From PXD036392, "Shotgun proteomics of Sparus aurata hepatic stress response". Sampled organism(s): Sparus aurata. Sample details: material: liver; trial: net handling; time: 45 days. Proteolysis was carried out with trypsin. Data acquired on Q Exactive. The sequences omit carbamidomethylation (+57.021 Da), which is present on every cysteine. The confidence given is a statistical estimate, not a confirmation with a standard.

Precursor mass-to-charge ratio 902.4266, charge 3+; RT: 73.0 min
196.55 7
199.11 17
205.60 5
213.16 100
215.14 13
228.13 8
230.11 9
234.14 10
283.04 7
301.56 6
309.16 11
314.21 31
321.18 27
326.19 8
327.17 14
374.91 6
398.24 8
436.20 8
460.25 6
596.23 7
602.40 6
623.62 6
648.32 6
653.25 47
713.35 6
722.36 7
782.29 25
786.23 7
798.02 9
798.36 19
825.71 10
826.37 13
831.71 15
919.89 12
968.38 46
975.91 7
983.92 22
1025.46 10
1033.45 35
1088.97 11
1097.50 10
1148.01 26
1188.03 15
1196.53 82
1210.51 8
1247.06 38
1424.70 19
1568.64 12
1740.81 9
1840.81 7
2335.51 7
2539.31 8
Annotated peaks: 213.16 [b2], 1196.53 [y20^2], 653.25 [y6], 968.38 [y8], 1247.06 [y21^2], 1033.45 [y17^2], 314.21 [b3], 321.18 [y3], 1148.01 [y19^2], 782.29 [y7], 983.92 [y16^2], 798.36 [y20^3+i], 199.11 [TP internal], 831.71 [y21^3], 1188.03 [y20-NH3^2], 327.17 [PTQ internal], 215.14 [LT internal], 1568.64 [y13], 919.89 [y15^2], 1088.97 [y18-NH3^2], 309.16 [PTQ-H2O internal], 1097.50 [y18^2], 234.14 [y2], 798.02 [y20^3], 230.11 [TQ internal], 228.13 [QV internal], 436.20 [y4], 1210.51 [y10], 596.23 [y5]
Ranking: {"VLTPTQVQNRPTCIEWEGCDSSK": 0.99}
Mods: only the fixed ones; Monoisotopic mass: 2704.2585 Da; Mass error: -0.2 ppm; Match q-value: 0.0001; From protein: Phosphatidylethanolamine binding protein 1 (pebp1, A0A671XG20); Taxon: Sparus aurata; Neutral mass: 2704.258 Da; Order not shown by the fragments: V1-L2, N9-R10, P11-C13, I14-E15, S22-K23